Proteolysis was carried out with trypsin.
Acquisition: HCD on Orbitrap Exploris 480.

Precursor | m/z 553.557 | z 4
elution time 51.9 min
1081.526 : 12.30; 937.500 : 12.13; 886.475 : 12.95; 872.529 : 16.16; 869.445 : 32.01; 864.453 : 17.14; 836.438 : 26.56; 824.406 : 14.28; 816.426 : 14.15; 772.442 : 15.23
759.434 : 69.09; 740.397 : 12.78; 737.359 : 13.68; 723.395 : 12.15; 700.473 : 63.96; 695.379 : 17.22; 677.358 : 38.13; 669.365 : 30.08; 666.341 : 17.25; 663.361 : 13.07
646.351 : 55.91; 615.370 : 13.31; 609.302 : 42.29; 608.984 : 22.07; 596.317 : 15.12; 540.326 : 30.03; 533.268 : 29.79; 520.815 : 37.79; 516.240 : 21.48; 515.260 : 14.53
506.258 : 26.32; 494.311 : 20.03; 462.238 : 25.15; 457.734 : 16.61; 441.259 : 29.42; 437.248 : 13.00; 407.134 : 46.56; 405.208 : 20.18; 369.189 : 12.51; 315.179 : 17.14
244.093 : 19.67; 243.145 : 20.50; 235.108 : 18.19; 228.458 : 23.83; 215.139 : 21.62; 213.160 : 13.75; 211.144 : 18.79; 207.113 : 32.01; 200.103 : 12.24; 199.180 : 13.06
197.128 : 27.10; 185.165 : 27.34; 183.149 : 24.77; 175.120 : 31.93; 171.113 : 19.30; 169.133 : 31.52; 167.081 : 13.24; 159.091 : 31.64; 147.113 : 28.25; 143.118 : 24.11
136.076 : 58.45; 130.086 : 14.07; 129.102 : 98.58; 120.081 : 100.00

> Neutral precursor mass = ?
Computed: 2210.199 Da. Method: (m/z − 1.00728) × 4.

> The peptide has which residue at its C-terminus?
Lysine (K).

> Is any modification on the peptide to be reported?
No, there is none to report.

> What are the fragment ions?
129.102 y1-H2O, 130.086 y1-NH3, 147.113 y1, 405.208 y4, 441.259 b5, 515.260 y5-H2O, 516.240 y5-NH3, 533.268 y5, 540.326 b6, 646.351 y6, 669.365 b7, 677.358 b13++, 740.397 b8, 759.434 y7, 869.445 b9

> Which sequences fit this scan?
{"GRGVAVEAEKINEVLIQNGSK": "99%"}

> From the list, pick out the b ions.
b5, b6, b7, b8, b9 and b13.